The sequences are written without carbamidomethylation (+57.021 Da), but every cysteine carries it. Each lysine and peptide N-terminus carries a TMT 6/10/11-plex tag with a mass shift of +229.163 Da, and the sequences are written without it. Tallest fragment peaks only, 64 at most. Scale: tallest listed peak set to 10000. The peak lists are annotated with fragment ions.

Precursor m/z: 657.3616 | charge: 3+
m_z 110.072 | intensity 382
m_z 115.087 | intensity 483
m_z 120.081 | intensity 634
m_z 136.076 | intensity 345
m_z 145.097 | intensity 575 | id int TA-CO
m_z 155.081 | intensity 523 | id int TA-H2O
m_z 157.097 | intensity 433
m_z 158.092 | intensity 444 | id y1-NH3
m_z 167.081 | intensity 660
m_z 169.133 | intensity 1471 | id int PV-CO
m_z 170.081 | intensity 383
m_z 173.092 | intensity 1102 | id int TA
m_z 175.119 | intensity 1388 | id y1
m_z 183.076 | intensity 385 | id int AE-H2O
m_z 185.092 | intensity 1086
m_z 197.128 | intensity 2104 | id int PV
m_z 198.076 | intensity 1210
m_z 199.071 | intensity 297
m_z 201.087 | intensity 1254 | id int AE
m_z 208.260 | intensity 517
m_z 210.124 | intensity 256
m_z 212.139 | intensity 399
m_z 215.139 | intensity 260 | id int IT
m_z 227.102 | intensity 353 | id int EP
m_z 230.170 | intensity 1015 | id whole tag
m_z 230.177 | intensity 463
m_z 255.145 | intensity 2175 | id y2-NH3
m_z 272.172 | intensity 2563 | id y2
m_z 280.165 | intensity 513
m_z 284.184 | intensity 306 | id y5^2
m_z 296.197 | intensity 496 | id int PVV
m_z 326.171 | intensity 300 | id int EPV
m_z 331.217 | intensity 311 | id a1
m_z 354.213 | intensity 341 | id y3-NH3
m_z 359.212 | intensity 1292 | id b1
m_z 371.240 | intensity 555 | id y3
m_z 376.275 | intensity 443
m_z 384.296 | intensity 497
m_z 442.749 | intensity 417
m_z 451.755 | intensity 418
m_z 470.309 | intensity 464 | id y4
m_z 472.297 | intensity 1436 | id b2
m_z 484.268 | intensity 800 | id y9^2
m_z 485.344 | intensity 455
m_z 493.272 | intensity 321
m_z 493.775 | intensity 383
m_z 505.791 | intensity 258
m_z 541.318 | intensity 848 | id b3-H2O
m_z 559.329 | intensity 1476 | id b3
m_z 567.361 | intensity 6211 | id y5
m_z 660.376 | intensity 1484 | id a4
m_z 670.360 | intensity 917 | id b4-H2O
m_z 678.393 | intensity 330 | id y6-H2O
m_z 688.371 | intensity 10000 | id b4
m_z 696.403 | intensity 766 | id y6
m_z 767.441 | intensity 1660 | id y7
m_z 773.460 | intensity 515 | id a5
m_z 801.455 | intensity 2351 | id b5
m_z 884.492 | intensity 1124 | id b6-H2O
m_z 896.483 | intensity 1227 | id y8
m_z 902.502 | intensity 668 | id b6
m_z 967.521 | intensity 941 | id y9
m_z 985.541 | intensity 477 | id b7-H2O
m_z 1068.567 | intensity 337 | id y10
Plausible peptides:
- ELSEITTAEAEPVVPR (0.99)
Mods: only the fixed ones
Formula: C83[13C]4H145N20[15N]O30
Share of listed intensity explained: 83%
Bonds covered: 15 of 15
Protein: Hamartin (TSC1, Q92574)
Position in protein: 485-500
Precursor neutral mass: 1969.063 Da
Order not fixed by the main ion series: none

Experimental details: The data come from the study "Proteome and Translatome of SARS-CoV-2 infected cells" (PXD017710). The origin of the sample is Homo sapiens. Proteins were proteolysed with trypsin. Fragmentation was carried out by HCD, with Q Exactive HF as the instrument.